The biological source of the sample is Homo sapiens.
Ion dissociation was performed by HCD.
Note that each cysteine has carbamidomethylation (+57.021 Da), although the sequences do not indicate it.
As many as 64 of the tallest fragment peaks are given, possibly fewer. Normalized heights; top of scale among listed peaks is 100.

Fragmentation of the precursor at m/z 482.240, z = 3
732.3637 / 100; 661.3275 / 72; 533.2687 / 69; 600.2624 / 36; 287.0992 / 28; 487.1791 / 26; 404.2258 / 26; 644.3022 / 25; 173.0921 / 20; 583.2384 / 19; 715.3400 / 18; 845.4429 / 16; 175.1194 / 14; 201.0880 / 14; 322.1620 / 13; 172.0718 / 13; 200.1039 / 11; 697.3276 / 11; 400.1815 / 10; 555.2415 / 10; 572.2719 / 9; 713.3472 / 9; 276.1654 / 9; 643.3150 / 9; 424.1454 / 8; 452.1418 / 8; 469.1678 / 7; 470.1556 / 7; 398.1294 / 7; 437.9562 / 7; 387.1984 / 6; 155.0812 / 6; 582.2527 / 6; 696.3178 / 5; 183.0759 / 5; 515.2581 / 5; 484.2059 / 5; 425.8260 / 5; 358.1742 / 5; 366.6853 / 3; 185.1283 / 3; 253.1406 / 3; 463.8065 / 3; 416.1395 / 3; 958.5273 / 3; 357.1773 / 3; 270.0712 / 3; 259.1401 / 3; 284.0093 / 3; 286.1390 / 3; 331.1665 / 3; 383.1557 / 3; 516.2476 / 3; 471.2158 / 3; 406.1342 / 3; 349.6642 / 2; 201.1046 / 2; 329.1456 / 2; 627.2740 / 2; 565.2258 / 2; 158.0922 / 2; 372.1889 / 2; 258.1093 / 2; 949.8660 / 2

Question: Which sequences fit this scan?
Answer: AENGDIIAQEQTR 0.99

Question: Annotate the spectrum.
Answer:
y6 732.3637
y5 661.3275
y4 533.2687
b6 600.2624
int. NGD 287.0992
b5 487.1791
y3 404.2258
y5-NH3 644.3022
a2 173.0921
b6-NH3 583.2384
y6-NH3 715.3400
y7 845.4429
y1 175.1194
b2 201.0880
y5-H2O 2+ 322.1620
int. NG 172.0718
int. AQ 200.1039
int. NGDI 400.1815
a6 572.2719
b7 713.3472
y2 276.1654
y5-H2O 643.3150
b5-H2O 469.1678
b5-NH3 470.1556
y3-NH3 387.1984
b6-H2O 582.2527
b7-NH3 696.3178
b2-H2O 183.0759
y4-H2O 515.2581
y6-NH3 2+ 358.1742
y6 2+ 366.6853
int. IA 185.1283
int. ENGD 416.1395
y8 958.5273
y2-NH3 259.1401
int. GDI 286.1390
y5 2+ 331.1665
int. AQ iso1 201.1046
int. AQE 329.1456
y1-NH3 158.0922
int. QE 258.1093